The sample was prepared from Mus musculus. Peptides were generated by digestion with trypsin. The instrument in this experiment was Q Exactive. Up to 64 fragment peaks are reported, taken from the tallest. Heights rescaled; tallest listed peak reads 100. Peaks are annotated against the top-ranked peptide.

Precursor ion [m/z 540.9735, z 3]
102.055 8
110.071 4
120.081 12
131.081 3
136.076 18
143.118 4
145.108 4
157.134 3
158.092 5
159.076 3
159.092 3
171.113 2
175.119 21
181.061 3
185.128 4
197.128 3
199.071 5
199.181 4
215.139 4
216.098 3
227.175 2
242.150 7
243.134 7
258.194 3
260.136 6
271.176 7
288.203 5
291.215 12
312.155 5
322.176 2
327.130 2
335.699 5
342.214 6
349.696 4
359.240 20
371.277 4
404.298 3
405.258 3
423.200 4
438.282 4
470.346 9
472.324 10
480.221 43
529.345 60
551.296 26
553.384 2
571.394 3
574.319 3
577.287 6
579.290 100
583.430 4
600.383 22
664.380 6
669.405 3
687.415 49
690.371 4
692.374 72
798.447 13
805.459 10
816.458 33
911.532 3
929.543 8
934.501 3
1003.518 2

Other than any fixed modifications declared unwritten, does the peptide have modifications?
Yes, report an iTRAQ 4-plex tag on the N-terminus.

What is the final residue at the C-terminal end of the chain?
R, that is, arginine.

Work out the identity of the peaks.
579.290,b4+
692.374,b5+
529.345,y5+
687.415,y7+
480.221,b3+
816.458,y8+
551.296,a4+
600.383,y6+
175.119,y1+
359.240,y3+
136.076,Y immonium
798.447,y8-H2O+
805.459,b6+
472.324,y4+
102.055,E immonium
929.543,y9+
243.134,int. LE
271.176,y2-NH3+
242.150,int. AGI
342.214,y3-NH3+
260.136,b1+
664.380,a5+
288.203,y2+
335.699,y7-NH3++
158.092,y1-NH3+
215.139,int. LE-CO
145.108,tag ion
199.181,int. LL-CO
423.200,b2+
185.128,int. IA
143.118,int. GI-CO
131.081,int. SA-CO
159.076,int. SA
157.134,int. IA-CO
216.098,int. SAG
669.405,y7-H2O+
934.501,b7+
911.532,y9-H2O+
1003.518,b8-H2O+
171.113,int. GI
227.175,int. LL

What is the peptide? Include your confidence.
1. (itraq4)-DYGVLLESAGIALR [very high]

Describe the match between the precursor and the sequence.
Since the calculated m/z is 540.9741, the error works out to -1.1 ppm.

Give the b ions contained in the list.
b1, b2, b3, b4, b5, b6 and b7.

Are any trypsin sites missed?
Missed cleavages: none.